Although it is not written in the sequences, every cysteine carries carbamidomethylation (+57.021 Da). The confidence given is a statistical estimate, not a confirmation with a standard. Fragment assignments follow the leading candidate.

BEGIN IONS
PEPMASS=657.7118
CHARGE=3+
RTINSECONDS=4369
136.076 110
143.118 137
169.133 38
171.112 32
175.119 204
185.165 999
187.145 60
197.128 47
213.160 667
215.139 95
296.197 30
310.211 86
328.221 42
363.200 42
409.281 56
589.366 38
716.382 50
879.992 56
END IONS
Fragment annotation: 175.12 (y1), 363.20 (y3), 589.37 (y5), 716.38 (y14++), 879.99 (y17++), 213.16 (b2), 409.28 (b4-H2O), 185.17 (a2), 143.12 (AV-CO internal), 171.11 (AV internal), 187.15 (LT-CO internal), 197.13 (LT-H2O internal), 215.14 (LT internal), 310.21 (LTL-H2O internal), 328.22 (LTL internal)
Match: LVLTLAASGDRDAVLITSR
Assignment confidence: 0.90
Chemical formula: C85H151N25O28
Monoisotopic mass: 1970.1160 Da
Error: -1.3 ppm
Explained intensity: 94%
Order not fixed by the main ion series: L1-V2, L3-L5, A6-V14, T17-S18

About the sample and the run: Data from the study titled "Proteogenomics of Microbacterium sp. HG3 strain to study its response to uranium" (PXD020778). Sampled organism(s): Microbacterium sp. Conditions of this sample: strain: HG3. Cleavage enzyme: trypsin. The mass spectrometer used for acquisition was Q Exactive HF.